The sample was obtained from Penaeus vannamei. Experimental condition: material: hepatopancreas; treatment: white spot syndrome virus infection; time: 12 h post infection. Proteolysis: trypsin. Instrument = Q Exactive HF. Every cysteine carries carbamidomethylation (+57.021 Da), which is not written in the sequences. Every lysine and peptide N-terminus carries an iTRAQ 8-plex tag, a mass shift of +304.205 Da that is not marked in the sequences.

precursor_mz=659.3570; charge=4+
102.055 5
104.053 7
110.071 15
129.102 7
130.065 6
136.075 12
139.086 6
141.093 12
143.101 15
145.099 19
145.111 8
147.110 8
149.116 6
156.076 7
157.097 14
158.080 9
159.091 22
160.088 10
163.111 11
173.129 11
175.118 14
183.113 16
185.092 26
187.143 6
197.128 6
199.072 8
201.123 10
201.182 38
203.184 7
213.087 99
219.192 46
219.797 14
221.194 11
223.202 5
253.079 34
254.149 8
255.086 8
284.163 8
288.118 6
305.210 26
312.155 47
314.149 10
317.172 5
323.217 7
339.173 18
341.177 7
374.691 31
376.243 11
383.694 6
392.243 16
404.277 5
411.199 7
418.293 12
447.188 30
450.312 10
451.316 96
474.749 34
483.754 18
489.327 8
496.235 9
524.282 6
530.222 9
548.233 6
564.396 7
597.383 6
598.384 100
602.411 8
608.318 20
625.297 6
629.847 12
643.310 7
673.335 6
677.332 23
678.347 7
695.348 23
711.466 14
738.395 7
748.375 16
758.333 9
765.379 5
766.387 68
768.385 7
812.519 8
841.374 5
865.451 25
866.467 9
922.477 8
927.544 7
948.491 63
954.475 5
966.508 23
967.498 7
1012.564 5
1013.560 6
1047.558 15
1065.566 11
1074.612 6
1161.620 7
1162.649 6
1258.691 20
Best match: SSESAVTVPDVPSFDTLFK
Estimated confidence: secure
Monoisotopic mass: 2633.4050 Da | Bonds covered: 14 of 18 | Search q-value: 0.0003 | Neutral mass: 2633.399 Da
Peak assignments:
- 598.384: y2
- 451.316: y1
- 766.387: b5
- 948.491: b7-H2O
- 312.155: int VPD
- 447.188: int PSFD
- 305.210: cleaved tag
- 865.451: b6
- 966.508: b7
- 677.332: b4-H2O
- 695.348: b4
- 608.318: b3
- 1258.691: y8
- 748.375: b5-H2O
- 392.243: b1
- 1047.558: b8-H2O
- 711.466: y3
- 629.847: y8++
- 1065.566: b8
- 496.235: int PDVPS
- 812.519: y4
- 643.310: int PDVPSF
- 738.395: a5
- 927.544: y5
- 1074.612: y6
- 548.233: int PSFDT
- 288.118: int ESA
- 102.055: imm. E